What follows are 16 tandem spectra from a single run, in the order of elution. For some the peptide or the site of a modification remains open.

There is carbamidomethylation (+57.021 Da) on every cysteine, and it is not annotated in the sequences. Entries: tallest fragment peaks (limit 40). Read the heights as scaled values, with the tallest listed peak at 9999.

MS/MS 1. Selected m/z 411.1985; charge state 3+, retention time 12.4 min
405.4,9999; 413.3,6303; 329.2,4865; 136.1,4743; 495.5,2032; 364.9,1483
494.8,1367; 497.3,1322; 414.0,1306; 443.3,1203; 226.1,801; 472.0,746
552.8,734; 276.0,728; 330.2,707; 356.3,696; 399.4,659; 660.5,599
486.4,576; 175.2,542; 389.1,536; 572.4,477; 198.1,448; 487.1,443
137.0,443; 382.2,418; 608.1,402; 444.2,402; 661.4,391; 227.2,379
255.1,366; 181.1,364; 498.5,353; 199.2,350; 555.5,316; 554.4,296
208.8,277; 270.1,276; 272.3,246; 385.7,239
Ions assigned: 175.2: y_1+ +R, 272.3: y_2+ +P, 329.2: y_3+ +G, 572.4: y_5+ +QD, 364.9: y_6++ +R, 413.3: y_7++ +P, 494.8: y_8++ +Y, 660.5: b_5+, 226.1: b_2-H2O+, 443.3: b_7-H2O++, 405.4: prec-H2O+++, 136.1: Y immonium
Plausible peptides: {"QDYPRQDGPR": "very strong"}
Precursor error: -0.4 ppm
Explained intensity: 67%
Observed mass: 1230.574 Da

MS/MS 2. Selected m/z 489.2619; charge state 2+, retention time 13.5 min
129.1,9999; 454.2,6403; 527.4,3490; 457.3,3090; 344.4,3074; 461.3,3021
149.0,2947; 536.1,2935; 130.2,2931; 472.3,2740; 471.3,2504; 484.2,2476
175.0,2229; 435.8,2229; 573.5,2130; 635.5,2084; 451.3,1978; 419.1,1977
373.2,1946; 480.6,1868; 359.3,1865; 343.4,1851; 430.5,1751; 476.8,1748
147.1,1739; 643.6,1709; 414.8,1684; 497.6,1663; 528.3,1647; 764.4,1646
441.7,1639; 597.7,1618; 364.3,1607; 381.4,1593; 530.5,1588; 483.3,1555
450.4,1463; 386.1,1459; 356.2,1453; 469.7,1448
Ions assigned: none
Plausible peptides: unknown
Observed mass: 976.509 Da

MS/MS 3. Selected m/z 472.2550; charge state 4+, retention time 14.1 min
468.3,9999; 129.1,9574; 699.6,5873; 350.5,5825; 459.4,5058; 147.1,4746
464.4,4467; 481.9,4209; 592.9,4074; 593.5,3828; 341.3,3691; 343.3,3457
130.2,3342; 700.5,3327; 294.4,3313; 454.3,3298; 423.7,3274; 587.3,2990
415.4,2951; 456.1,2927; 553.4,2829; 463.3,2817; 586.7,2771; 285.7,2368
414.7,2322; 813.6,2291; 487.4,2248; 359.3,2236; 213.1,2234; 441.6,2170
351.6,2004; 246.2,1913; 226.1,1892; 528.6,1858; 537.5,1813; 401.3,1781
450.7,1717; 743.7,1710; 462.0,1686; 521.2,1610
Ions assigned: none
Plausible peptides: none found
Observed mass: 1884.991 Da

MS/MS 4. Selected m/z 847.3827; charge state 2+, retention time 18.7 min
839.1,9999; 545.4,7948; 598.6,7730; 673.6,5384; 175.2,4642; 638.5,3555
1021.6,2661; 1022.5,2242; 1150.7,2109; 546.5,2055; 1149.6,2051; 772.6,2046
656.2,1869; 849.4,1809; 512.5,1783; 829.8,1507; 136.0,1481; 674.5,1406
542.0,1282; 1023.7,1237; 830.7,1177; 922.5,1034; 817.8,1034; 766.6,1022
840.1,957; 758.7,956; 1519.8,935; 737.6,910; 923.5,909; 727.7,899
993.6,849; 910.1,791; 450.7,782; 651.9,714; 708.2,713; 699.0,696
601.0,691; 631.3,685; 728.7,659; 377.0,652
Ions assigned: 175.2: y_1+ +R, 545.4: y_5+, 673.6: y_6+ +K, 772.6: y_7+ +V, 1023.7: y_9+ +NH, 512.5: y_9++, 598.6: y_11++ +GD, 656.2: y_12++ +D, 737.6: y_13++ +Y, 922.5: b_8+, 1021.6: b_9+ +V, 1149.6: b_10+ +K, 1519.8: b_14+, 993.6: a_9+, 546.5: y_5+ iso1, 674.5: y_6+ iso1
Plausible peptides: {"YGYDGDNHVKPASDR": "very strong"}
Precursor error: +1.0 ppm
Explained intensity: 54%
Observed mass: 1692.751 Da

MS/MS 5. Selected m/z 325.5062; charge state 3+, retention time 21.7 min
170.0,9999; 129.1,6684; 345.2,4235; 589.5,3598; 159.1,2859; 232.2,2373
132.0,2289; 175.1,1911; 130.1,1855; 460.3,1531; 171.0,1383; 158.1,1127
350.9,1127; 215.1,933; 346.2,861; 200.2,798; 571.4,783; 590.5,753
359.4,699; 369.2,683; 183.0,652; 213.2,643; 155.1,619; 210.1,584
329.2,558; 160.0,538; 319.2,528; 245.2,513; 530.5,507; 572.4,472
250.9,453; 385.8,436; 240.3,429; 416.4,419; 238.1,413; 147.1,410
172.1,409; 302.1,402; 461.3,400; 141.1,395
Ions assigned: 175.1: y_1+ +R, 232.2: y_2+ +G, 345.2: y_3+ +L, 460.3: y_4+ +D, 589.5: y_5+ +E, 359.4: y_6++ +K, 158.1: y_1-NH3+, 215.1: y_2-NH3+, 369.2: b_3-NH3+, 159.1: W immonium, 461.3: y_4+ iso1, 590.5: y_5+ iso1
Plausible peptides: {"WAKEDLGR": "very strong"}
Precursor error: -1.4 ppm
Explained intensity: 38%
Observed mass: 973.497 Da

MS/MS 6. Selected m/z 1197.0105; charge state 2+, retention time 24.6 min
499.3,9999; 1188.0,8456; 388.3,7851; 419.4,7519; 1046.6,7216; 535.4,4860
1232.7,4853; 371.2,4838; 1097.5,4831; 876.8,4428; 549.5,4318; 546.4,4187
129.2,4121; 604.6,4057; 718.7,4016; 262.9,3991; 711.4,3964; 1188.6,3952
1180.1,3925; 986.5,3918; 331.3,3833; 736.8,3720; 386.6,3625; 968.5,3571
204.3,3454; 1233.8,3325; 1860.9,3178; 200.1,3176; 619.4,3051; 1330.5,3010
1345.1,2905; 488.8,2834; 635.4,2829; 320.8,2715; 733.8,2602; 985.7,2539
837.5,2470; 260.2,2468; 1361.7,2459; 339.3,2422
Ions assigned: 204.3: y_2+ +GK, 419.4: y_4+ +SQ, 604.6: y_6+ +GQ, 1046.6: y_10+, 1232.7: y_12+ +GE, 1361.7: y_13+ +E, 260.2: b_2+ +QM, 388.3: b_3+ +Q, 129.2: y_1-H2O+, 1860.9: y_18-NH3+, 371.2: b_3-NH3+, 499.3: b_4-NH3+, 619.4: a_5+, 1188.0: prec-H2O++, 1233.8: y_12+ iso1
Plausible peptides: {"QMQQMAEGQEGEGQQEGQSQGK": "strong"}
Precursor error: +1.9 ppm
Explained intensity: 46%
Observed mass: 2392.006 Da

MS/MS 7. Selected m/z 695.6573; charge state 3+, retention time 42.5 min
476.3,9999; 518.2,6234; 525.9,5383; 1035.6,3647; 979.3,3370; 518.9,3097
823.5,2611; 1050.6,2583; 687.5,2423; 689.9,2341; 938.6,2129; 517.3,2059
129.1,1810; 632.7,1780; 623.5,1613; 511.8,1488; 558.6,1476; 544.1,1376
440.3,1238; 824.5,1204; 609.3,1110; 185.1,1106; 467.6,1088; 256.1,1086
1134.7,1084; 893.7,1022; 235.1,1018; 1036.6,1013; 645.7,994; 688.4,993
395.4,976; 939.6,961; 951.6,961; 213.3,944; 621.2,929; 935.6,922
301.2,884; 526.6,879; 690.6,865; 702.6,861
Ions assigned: 395.4: y_3+ +YGR, 623.5: y_5+ +DL, 823.5: y_7+ +AE, 938.6: y_8+ +D, 1035.6: y_9+ +P, 518.2: y_9++, 1134.7: y_10+ +V, 979.3: y_17++, 301.2: b_3+ +KGD, 951.6: b_8+, 476.3: b_8++, 1050.6: b_9+ +V, 525.9: b_9++, 689.9: prec-H2O+++, 824.5: y_7+ iso1, 939.6: y_8+ iso1, 1036.6: y_9+ iso1
Plausible peptides: {"KGDYRESDVPDAEDLYGR": "strong"}
Precursor error: +2.6 ppm
Explained intensity: 61%
Observed mass: 2083.950 Da

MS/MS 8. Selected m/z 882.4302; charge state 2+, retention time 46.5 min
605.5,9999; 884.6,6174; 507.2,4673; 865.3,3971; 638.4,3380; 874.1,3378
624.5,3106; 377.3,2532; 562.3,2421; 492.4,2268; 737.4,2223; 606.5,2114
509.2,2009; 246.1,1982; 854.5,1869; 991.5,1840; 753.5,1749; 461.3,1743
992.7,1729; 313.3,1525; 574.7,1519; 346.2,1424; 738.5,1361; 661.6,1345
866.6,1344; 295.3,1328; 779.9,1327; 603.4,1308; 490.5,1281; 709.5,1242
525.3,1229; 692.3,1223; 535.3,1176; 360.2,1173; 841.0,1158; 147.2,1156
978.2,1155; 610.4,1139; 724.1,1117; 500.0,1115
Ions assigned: 638.4: y_6+, 854.5: y_8+ +SE, 991.5: y_9+ +H, 603.4: y_11++ +TL, 313.3: b_4-H2O+ or y_3-H2O+
Plausible peptides: {"ASTAIDTLHSEYSGVGR": "strong"}
Precursor error: -1.6 ppm
Explained intensity: 12%
Observed mass: 1762.846 Da

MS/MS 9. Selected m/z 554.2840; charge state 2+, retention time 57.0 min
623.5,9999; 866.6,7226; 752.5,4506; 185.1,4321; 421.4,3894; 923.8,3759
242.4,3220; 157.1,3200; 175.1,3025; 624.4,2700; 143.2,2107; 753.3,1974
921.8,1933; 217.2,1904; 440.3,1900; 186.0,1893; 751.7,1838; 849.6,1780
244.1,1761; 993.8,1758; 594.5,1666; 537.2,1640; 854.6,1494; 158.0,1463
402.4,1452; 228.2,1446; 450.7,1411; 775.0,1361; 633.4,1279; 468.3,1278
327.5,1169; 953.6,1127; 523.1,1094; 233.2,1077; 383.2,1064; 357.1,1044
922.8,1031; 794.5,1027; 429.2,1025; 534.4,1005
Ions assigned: 421.4: y_3+ +FVR, 623.5: y_5+ +AM, 752.5: y_6+ +E, 866.6: y_7+ +N, 242.4: b_3+ +AGL, 534.4: y_4-H2O+, 468.3: b_5-NH3+, 624.4: y_5+ iso1, 753.3: y_6+ iso1
Plausible peptides: {"AGLNEAMFVR": "strong"}
Precursor error: -0.7 ppm
Explained intensity: 40%
Observed mass: 1106.553 Da

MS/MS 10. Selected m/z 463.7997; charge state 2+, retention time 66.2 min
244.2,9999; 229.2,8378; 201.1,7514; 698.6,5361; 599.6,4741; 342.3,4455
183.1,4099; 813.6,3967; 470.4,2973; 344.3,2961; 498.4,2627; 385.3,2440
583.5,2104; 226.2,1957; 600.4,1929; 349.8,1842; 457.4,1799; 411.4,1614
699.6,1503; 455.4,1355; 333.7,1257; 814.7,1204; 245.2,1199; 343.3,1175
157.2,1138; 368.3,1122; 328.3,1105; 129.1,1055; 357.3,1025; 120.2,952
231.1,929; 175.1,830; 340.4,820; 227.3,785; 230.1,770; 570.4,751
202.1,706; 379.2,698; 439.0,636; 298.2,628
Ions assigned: 175.1: y_1+ +R, 570.4: y_5+, 813.6: y_7+ +SR, 201.1: b_2+ +LS, 357.3: b_3+ +R, 157.2: y_1-H2O+, 385.3: y_3-NH3+, 183.1: b_2-H2O+, 340.4: b_3-NH3+, 814.7: y_7+ iso1
Plausible peptides: {"LSRAPKVR": "weak"}
Observed mass: 925.585 Da

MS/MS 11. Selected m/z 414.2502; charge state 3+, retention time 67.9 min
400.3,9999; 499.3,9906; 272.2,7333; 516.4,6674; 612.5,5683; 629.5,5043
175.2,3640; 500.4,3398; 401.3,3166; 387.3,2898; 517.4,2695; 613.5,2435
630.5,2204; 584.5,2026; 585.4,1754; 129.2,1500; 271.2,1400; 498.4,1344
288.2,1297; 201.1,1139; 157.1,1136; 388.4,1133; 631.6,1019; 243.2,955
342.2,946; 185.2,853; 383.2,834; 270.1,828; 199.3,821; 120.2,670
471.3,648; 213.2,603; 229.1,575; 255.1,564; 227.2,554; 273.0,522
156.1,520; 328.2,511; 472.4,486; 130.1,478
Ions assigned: 175.2: y_1+ +R, 288.2: y_2+ +L, 387.3: y_3+ +V, 516.4: y_4+ +E, 629.5: y_5+ +L, 400.3: b_4+, 499.3: b_5+ +V, 612.5: b_6+ +L, 157.1: y_1-H2O+, 271.2: y_2-NH3+, 498.4: y_4-H2O+, 383.2: b_4-NH3+, 129.2: a_1+, 401.3: b_4+ iso1, 500.4: b_5+ iso1, 517.4: y_4+ iso1, 613.5: b_6+ iso1, 630.5: y_5+ iso1
Plausible peptides: {"RGADVLLEVLR": "very strong"}
Precursor error: -0.9 ppm
Explained intensity: 72%
Observed mass: 1239.729 Da

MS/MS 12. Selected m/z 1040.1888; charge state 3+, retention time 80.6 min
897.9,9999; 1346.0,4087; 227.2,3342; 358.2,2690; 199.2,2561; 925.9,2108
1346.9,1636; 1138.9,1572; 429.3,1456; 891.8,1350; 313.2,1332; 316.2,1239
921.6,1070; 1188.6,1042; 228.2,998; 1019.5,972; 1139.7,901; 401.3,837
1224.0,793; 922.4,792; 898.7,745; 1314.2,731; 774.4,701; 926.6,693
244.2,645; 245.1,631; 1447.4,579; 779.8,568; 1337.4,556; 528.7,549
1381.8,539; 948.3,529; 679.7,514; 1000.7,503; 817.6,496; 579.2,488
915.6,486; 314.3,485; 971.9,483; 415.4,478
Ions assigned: 244.2: y_2+ +PK, 679.7: y_13++, 817.6: y_16++ +SMG, 1138.9: y_23++, 1224.0: y_25++ +AV, 1346.0: y_27++ +PM(+15.99), 897.9: y_27+++, 227.2: b_2+ +LL, 358.2: b_3+ +M, 429.3: b_4+ +A, 199.2: a_2+, 401.3: a_4+, 891.8: y_27-H2O+++ or y_27-NH3+++
Plausible peptides: {"LLMAPM(+15.99)AVTGQEAVGSMGSDTPLSALSDKPK": "moderate", "LLMAPMAVTGQEAVGSM(+15.99)GSDTPLSALSDKPK": "very weak"}
Observed mass: 3117.545 Da

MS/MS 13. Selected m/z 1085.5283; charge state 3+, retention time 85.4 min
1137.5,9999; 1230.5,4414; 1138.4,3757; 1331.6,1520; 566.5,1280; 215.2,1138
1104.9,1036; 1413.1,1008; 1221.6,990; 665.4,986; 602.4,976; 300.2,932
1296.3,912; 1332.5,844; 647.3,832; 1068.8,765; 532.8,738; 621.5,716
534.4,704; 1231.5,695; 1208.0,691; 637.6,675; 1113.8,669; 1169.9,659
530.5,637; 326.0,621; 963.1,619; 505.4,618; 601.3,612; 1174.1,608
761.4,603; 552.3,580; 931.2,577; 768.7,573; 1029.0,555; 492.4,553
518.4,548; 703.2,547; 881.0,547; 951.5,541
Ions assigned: 1104.9: y_10+, 621.5: y_11++ +H, 1137.5: y_22++, 1230.5: y_23++ +W, 1331.6: y_25++ +AM, 1413.1: y_26++ +Y, 215.2: b_2+ +LT, 665.4: b_6+, 300.2: y_3-NH3+, 647.3: b_6-H2O+, 963.1: b_18-H2O++, 1221.6: y_23-H2O++ or y_23-NH3++
Plausible peptides: {"LTESYAMWPGSSVSGLYLAHPDAHYFGVAK": "strong"}
Precursor error: +2.7 ppm
Explained intensity: 52%
Observed mass: 3253.563 Da

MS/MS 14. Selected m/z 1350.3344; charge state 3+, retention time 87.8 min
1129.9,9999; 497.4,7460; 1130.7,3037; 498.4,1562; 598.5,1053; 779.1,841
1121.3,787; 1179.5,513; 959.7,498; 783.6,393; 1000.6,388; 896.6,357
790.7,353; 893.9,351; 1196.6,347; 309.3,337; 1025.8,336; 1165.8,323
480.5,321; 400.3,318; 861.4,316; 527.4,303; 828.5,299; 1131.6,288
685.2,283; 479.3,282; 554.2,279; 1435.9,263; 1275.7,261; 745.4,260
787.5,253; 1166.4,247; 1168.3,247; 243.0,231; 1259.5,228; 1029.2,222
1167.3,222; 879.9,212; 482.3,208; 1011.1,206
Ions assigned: none
Plausible peptides: none found
Observed mass: 4047.981 Da

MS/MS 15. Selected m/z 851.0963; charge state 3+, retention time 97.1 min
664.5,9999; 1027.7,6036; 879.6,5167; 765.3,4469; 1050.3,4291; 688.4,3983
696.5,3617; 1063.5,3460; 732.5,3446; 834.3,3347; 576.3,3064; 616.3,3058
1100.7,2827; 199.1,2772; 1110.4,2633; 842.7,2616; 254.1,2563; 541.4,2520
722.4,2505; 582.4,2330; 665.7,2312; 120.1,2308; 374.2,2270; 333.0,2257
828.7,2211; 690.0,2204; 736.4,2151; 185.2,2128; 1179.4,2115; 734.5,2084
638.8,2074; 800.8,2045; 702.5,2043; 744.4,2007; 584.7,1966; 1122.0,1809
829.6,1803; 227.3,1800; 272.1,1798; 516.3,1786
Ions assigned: 664.5: y_5+, 333.0: y_5++, 765.3: y_6+ +T, 879.6: y_7+ +N, 1063.5: y_9+ +AL, 227.3: b_2+ +IL, 576.3: b_5+ +EGY, 732.5: b_7+ +GV, 1179.4: b_11+, 688.4: b_13++ +PV, 272.1: y_2-NH3+, 199.1: a_2+, 638.8: b_12++ or y_11++, 120.1: F immonium
Plausible peptides: {"ILEGYGVTECGPVLALNTPMFNR": "strong"}
Precursor error: +2.4 ppm
Explained intensity: 42%
Observed mass: 2550.267 Da

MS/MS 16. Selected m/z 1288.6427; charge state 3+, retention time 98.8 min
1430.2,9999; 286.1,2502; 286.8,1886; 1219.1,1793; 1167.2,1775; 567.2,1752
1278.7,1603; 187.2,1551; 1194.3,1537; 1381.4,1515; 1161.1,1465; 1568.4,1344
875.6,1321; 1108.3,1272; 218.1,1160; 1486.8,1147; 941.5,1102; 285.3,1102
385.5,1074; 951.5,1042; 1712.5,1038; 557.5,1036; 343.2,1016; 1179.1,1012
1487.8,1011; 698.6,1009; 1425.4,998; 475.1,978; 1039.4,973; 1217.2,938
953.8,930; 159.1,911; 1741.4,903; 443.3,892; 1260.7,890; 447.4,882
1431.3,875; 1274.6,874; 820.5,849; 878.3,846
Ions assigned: 951.5: y_16++, 1167.2: y_20++, 878.3: y_23+++ +TVV, 1381.4: y_24++ +E, 953.8: y_25+++ +P, 1161.1: y_31+++, 187.2: b_2+ +SV, 447.4: b_9++, 285.3: y_2-H2O+, 875.6: b_9-H2O+, 159.1: W immonium
Plausible peptides: {"SVVVGCGAYLPETVVTNTDLAERGIETSDEWIVQR": "weak"}
Observed mass: 3862.906 Da

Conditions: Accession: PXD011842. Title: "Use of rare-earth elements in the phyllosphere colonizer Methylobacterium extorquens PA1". Sample from Methylorubrum extorquens PA1. The enzyme used for digestion was trypsin. Note that the data were acquired on Orbitrap Fusion with HCD fragmentation. Fragment masses are of low resolution, good to about 0.5 m/z.